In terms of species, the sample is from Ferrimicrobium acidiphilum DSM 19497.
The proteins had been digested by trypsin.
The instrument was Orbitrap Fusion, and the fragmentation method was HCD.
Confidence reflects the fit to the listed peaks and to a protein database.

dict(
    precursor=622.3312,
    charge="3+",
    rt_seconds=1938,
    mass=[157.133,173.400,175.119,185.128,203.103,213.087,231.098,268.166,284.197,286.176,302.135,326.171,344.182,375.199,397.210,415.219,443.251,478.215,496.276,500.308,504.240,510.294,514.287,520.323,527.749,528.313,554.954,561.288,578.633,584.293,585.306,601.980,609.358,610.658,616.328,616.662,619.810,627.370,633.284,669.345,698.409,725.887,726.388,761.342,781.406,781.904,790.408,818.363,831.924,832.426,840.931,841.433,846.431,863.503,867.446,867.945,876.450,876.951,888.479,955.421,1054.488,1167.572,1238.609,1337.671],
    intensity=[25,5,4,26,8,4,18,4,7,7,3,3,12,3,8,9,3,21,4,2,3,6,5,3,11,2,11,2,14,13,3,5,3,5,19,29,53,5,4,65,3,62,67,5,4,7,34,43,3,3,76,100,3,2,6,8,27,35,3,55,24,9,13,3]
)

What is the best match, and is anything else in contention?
{"LATELVALVHGQEEAER": "99%"}

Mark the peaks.
157.133 a2; 175.119 y1; 185.128 b2; 203.103 int TE-28; 213.087 int TE-18; 231.098 int TE; 268.166 b3-18; 284.197 int LVA; 286.176 b3; 302.135 int ATE; 326.171 int TEL-18; 344.182 int TEL; 375.199 y3; 397.210 b4-18; 415.219 b4; 443.251 int TELV; 478.215 y8^2; 504.240 y4; 510.294 b5-18; 527.749 y9^2; 584.293 y10^2; 609.358 b6-18; 616.328 precursor-18^3; 616.662 precursor-18^3 13C; 619.810 y11^2; 627.370 b6; 633.284 y5; 669.345 y12^2; 698.409 b7; 725.887 y13^2; 726.388 y13^2 13C; 761.342 y6; 790.408 y14^2; 818.363 y7; 831.924 y15-18^2; 832.426 y15-17^2; 840.931 y15^2; 841.433 y15^2 13C; 867.446 y16-18^2; 867.945 y16-17^2; 876.450 y16^2; 876.951 y16^2 13C; 955.421 y8; 1054.488 y9; 1167.572 y10; 1238.609 y11; 1337.671 y12

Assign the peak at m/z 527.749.
m/z 527.749 corresponds to y9^2, i.e. the last 9 residues (VHGQEEAER), charge 2+.

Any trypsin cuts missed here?
No site was missed.